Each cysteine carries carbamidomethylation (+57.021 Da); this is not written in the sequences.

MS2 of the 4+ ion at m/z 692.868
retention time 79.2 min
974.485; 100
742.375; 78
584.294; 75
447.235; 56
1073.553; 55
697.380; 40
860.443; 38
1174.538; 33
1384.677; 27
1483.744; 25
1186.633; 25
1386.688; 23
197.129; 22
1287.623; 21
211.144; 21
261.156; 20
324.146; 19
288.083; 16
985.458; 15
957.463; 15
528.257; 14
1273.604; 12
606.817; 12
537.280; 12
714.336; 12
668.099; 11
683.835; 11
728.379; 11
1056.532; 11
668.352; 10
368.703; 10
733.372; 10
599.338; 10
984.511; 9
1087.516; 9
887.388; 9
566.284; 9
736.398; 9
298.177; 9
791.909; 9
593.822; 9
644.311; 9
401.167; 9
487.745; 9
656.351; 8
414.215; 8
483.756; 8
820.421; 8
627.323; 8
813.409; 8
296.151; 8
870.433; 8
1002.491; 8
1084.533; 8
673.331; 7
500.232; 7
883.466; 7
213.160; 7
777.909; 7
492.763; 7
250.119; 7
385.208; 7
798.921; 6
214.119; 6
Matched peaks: 974.485 [y8], 742.375 [b14²⁺], 584.294 [y5], 447.235 [y4], 1073.553 [y9], 697.380 [y6], 860.443 [y7], 1483.744 [b14], 1186.633 [y10], 197.129 [b2], 211.144 [int PL], 261.156 [y3], 324.146 [int HW], 288.083 [int DGD], 957.463 [y8-NH3], 528.257 [int NYIH], 537.280 [y9²⁺], 668.099 [y24⁴⁺], 1056.532 [y9-NH3], 668.352 [y24⁴⁺+i], 733.372 [b14-H2O²⁺], 599.338 [int PLSSIT], 298.177 [int PLS], 791.909 [b15²⁺], 593.822 [y10²⁺], 401.167 [int IDGD], 487.745 [y8²⁺], 656.351 [b12²⁺], 414.215 [int YIH], 820.421 [y22³⁺], 296.151 [int HW-CO], 213.160 [int VL], 385.208 [int PLSS], 214.119 [int VN]
Possible sequences:
* VPLSSITHFTIDGDVLVNYIHWGGK: 0.99
Chemical formula: C129H194N32O36; Calculated monoisotopic mass: 2767.4334 Da; Bonds covered: 13 of 24; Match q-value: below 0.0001; Observed mass: 2767.443 Da; Stretches of unproven order: S4-D12, G13-D14, G23-K25

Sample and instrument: Digest: trypsin. MS2 fragmentation method: HCD.